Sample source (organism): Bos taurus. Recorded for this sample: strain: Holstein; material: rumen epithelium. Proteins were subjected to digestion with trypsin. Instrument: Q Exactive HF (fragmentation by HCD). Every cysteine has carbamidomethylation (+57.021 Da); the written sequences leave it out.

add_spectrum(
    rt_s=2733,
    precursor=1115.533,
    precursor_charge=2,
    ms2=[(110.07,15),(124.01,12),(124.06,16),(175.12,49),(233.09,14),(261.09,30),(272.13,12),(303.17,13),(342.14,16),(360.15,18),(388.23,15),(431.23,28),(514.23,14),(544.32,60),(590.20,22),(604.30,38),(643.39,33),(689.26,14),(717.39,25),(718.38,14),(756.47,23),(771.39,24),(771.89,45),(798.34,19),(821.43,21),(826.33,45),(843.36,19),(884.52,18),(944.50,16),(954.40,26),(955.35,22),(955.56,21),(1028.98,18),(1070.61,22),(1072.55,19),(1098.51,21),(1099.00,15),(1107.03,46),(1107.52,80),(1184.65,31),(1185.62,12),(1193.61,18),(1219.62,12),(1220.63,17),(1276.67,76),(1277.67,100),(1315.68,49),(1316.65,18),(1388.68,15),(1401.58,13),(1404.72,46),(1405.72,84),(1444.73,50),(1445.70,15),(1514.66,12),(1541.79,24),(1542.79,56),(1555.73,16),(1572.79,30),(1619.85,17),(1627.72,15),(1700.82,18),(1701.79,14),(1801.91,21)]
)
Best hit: SSGGGEDVHQGFQNLLSEVNR
How sure: 99%
Competing matches: nothing close
Mods: none | Formula: C92H144N30O35 | Monoisotopic mass: 2229.0410 Da | Backbone bonds with an ion: 10 of 20 | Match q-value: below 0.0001 | Order not shown by the fragments: S1-D7, F12-Q13, N14-L15, S17-E18, V19-N20
Peak assignments:
175.12 y1
388.23 y3
604.30 y5
717.39 y6
944.50 y8
1219.62 y10
1276.67 y11
1404.72 y12
1541.79 y13
771.39 y13^2+
590.20 b7
689.26 b8
826.33 b9
954.40 b10
272.13 y2-NH3
798.34 a9
1107.03 parent-NH3^2+
110.07 imm(H)
1220.63 y10 isotope
1277.67 y11 isotope